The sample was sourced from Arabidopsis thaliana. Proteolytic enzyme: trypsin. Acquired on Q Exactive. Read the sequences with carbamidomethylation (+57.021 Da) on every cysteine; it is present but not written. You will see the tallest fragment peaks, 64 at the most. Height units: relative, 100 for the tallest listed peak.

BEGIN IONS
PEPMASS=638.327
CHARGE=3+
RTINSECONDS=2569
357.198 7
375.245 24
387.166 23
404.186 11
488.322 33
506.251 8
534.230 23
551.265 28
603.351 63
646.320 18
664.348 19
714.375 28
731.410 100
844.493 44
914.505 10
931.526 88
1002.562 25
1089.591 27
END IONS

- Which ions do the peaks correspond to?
    387.17 b3-17
  488.32 y4
  551.27 b4
  603.35 y5
  664.35 b5
  714.38 y6-17
  731.41 y6
  844.49 y7
  914.51 y8-17
  931.53 y8
  1002.56 y9
  1089.59 y10

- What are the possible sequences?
  #1 QQFFLCSASLQDIISR [99%]

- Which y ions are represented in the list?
  y4, y5, y6, y7, y8, y9 and y10.